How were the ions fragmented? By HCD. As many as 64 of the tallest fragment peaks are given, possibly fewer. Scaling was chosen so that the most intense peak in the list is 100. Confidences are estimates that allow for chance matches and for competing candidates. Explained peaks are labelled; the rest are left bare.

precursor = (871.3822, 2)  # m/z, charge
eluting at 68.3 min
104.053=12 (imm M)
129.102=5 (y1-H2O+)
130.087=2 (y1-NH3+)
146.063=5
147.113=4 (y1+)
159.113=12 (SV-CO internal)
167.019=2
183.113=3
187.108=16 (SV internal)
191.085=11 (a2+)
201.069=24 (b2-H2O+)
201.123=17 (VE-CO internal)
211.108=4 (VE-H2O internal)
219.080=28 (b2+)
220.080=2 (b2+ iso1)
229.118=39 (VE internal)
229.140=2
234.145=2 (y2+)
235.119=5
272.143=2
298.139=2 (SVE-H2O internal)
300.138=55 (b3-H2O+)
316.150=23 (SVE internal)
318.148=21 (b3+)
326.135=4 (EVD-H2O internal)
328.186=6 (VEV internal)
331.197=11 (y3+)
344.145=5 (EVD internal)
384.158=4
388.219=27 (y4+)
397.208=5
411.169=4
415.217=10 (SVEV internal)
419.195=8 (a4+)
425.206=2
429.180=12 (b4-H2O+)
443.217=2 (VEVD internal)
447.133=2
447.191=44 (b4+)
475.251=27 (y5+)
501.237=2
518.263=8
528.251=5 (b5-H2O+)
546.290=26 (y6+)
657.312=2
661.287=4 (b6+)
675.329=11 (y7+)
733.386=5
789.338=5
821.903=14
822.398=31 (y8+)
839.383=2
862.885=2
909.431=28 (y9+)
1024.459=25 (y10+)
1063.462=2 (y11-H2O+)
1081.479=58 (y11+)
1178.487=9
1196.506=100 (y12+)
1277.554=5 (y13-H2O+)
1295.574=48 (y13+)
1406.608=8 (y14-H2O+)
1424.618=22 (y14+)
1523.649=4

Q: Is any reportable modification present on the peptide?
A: Yes, the peptide has deamidation on N8.

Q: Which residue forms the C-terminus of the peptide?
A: Lysine (K)

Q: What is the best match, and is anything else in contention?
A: MSVEVDGN[+0.9840]SFEASGPSK, probability 0.99

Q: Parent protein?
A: Interleukin enhancer-binding factor 3 (ILF3, Q12906), residues 434 to 450.

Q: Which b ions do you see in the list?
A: b2, b3, b4 and b6.

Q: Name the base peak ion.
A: The m/z 1196.506 peak is y12+, meaning the last 12 residues (DGNSFEASGPSK), charge 1+.